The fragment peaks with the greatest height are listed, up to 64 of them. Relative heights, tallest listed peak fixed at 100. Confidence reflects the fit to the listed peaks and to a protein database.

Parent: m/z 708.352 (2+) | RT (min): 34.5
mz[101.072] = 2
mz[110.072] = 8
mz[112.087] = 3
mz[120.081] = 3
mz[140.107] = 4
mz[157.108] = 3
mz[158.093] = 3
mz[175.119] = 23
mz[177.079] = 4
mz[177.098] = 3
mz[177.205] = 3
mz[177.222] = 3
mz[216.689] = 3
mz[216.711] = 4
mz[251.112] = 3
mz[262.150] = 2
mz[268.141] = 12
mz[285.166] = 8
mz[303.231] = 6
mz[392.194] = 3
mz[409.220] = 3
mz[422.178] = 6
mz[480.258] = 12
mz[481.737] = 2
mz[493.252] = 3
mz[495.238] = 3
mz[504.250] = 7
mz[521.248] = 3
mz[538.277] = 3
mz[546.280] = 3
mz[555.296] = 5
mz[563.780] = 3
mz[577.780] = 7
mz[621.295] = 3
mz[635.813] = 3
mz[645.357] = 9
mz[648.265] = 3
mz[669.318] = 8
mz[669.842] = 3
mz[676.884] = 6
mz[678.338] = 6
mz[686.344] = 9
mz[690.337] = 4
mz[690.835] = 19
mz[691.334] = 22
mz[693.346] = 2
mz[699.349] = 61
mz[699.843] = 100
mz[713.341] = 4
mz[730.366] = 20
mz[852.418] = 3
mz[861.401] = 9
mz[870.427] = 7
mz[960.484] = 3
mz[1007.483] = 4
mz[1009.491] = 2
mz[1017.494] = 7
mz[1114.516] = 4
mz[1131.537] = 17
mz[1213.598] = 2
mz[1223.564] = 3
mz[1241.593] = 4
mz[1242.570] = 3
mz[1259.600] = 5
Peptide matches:
- QRNGVMPSHFSR [95%]
- RQNGVMPSHFSR [5%]
Two adjacent residues could be the other way round.
Modifications: none
Formula: C59H94N22O17S
Monoisotopic mass: 1414.6888 Da
Explained intensity: 72%
Protein match: Small ribosomal subunit protein eS19 (RPS19, P39019)
Location: 83-94
Taxon: Homo sapiens
Precursor neutral mass: 1414.689 Da
Order not fixed by the main ion series: Q1-R2
Fragment matches (best match):
mz[101.072] = 2 = a1
mz[110.072] = 8 = imm H
mz[112.087] = 3 = imm R-17
mz[120.081] = 3 = imm F
mz[140.107] = 4 = ?
mz[157.108] = 3 = y1-18
mz[158.093] = 3 = y1-17
mz[175.119] = 23 = y1
mz[177.079] = 4 = ?
mz[177.098] = 3 = ?
mz[177.205] = 3 = ?
mz[177.222] = 3 = ?
mz[216.689] = 3 = ?
mz[216.711] = 4 = ?
mz[251.112] = 3 = ?
mz[262.150] = 2 = y2
mz[268.141] = 12 = b2-17
mz[285.166] = 8 = b2
mz[303.231] = 6 = ?
mz[392.194] = 3 = b7^2
mz[409.220] = 3 = y3
mz[422.178] = 6 = ?
mz[480.258] = 12 = ?
mz[481.737] = 2 = ?
mz[493.252] = 3 = ?
mz[495.238] = 3 = b9-18^2
mz[504.250] = 7 = b9^2
mz[521.248] = 3 = ?
mz[538.277] = 3 = b5-17
mz[546.280] = 3 = y4
mz[555.296] = 5 = b5
mz[563.780] = 3 = ?
mz[577.780] = 7 = b10^2
mz[621.295] = 3 = b11^2
mz[635.813] = 3 = y11-17^2
mz[645.357] = 9 = ?
mz[648.265] = 3 = ?
mz[669.318] = 8 = b6-17
mz[669.842] = 3 = ?
mz[676.884] = 6 = ?
mz[678.338] = 6 = ?
mz[686.344] = 9 = b6
mz[690.337] = 4 = ?
mz[690.835] = 19 = ?
mz[691.334] = 22 = ?
mz[693.346] = 2 = ?
mz[699.349] = 61 = prec-18^2
mz[699.843] = 100 = prec-17^2
mz[713.341] = 4 = y6-17
mz[730.366] = 20 = y6
mz[852.418] = 3 = b8-18
mz[861.401] = 9 = y7
mz[870.427] = 7 = b8
mz[960.484] = 3 = y8
mz[1007.483] = 4 = b9
mz[1009.491] = 2 = ?
mz[1017.494] = 7 = y9
mz[1114.516] = 4 = y10-17
mz[1131.537] = 17 = y10
mz[1213.598] = 2 = a11
mz[1223.564] = 3 = b11-18
mz[1241.593] = 4 = b11
mz[1242.570] = 3 = ?
mz[1259.600] = 5 = ?

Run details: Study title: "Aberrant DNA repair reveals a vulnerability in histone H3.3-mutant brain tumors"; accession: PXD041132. The sample originates from Homo sapiens. Sample details: strain: U2OS; material: cells (histone gel bands from total extract). The protein sample was treated with trypsin for digestion. For these measurements the instrument was Q Exactive HF and fragmentation was done by HCD.